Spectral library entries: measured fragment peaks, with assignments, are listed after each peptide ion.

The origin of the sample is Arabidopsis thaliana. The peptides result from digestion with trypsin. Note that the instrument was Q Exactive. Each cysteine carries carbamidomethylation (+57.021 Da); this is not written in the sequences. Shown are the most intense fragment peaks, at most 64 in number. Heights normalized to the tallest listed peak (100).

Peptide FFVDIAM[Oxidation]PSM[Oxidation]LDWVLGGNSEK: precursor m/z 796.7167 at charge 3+
477.228 ... 5 y_4; 499.195 ... 13; 509.245 ... 14 b_4; 513.235 ... 2;
517.206 ... 11; 534.255 ... 12 y_5; 546.271 ... 4; 560.243 ... 32 internal PSM[Oxidation]LD;
574.253 ... 4 y_6-NH3; 580.280 ... 5; 591.276 ... 71 y_6; 612.280 ... 6;
622.328 ... 6 b_5; 643.272 ... 3; 682.318 ... 3; 687.336 ... 7 y_7-NH3;
693.362 ... 14 b_6; 699.342 ... 6; 704.358 ... 100 y_7; 707.263 ... 5;
718.325 ... 7; 727.310 ... 7; 742.368 ... 5; 746.324 ... 8 internal PSM[Oxidation]LDW;
774.874 ... 17 y_14²⁺; 776.397 ... 7 b_7-CH4SO; 787.398 ... 5; 803.427 ... 39 y_8;
812.405 ... 6 a_7; 816.396 ... 5; 840.400 ... 24 b_7; 911.488 ... 6;
962.511 ... 28; 989.508 ... 36 y_9; 1012.544 ... 12; 1075.595 ... 17;
1104.535 ... 32 y_10; 1141.582 ... 10; 1217.619 ... 19 y_11; 1399.635 ... 26 b_12;
1484.744 ... 17 y_14-CH4SO; 1548.738 ... 24 y_14
Est. probability: 99%